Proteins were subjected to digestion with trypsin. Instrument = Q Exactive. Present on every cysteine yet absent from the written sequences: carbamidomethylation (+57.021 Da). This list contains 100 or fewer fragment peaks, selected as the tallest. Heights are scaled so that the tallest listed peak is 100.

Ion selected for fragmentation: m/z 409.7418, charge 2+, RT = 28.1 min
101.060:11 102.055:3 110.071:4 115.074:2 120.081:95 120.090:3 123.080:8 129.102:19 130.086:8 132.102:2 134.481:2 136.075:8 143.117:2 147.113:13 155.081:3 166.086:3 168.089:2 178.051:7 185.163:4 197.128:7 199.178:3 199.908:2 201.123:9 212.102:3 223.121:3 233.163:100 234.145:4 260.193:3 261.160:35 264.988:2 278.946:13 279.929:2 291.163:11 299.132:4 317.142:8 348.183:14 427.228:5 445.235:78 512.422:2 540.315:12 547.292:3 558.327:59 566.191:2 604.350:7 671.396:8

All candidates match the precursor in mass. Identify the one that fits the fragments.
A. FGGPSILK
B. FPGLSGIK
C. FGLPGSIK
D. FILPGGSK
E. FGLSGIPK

FILPGGSK, labeled D.

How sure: high
Assigned peaks:
233.16  a2
120.08  F immonium
445.24  y5
558.33  y6
261.16  b2
129.10  y1-H2O
348.18  y4
147.11  y1
540.32  y6-H2O
291.16  y3
130.09  y1-NH3
671.40  y7
427.23  y5-H2O
234.15  y2
299.13  internal-PGGS
223.12  y5²⁺
212.10  internal-PGG
166.09  y4-NH3²⁺
155.08  internal-PG